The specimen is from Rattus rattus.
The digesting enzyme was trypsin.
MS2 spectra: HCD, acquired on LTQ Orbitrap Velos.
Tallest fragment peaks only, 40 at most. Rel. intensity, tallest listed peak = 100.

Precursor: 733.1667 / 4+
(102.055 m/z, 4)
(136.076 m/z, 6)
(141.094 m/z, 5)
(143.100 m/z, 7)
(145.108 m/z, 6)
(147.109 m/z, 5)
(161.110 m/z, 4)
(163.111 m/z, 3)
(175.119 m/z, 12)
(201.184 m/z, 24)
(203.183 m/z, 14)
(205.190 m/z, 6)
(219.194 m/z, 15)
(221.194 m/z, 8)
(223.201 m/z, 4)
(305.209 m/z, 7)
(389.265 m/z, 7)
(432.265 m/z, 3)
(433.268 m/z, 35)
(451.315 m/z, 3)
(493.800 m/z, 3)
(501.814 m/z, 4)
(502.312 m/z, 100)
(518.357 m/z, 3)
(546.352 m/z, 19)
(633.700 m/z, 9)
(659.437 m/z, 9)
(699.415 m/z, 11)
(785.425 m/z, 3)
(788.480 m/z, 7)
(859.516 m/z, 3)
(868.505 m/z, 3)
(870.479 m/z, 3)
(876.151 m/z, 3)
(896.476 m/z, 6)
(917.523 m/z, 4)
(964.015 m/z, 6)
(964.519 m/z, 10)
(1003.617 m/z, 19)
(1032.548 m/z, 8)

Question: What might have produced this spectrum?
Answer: [iTRAQ8plex]-QILEENYGQK[iTRAQ8plex]DPEK[iTRAQ8plex]VAR
Confidence in the match: 99%

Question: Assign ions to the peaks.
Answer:
- 502.31: y6^2+
- 433.27: b1
- 1003.62: y6
- 546.35: b2
- 175.12: y1
- 964.52: b11^2+ isotope
- 659.44: b3
- 633.70: y11^3+
- 389.27: y4^2+
- 788.48: b4
- 305.21: cleaved tag
- 964.02: b11^2+
- 136.08: imm(Y)
- 917.52: b5
- 102.06: imm(E)
- 518.36: a2
- 859.52: y10-H2O^2+
- 493.80: y6-NH3^2+

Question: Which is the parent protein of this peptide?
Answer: Farnesyl pyrophosphate synthase (Fdps, P05369, Rattus norvegicus), residues 284 to 300 (other genes whose proteins hold it: 1).

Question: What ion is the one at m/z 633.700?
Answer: You are looking at y11^3+ at m/z 633.700, which corresponds to the last 11 residues (YGQKDPEKVAR), charge 3+.

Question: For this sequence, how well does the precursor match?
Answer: Calculated m/z: 733.1682; error: -2.0 ppm.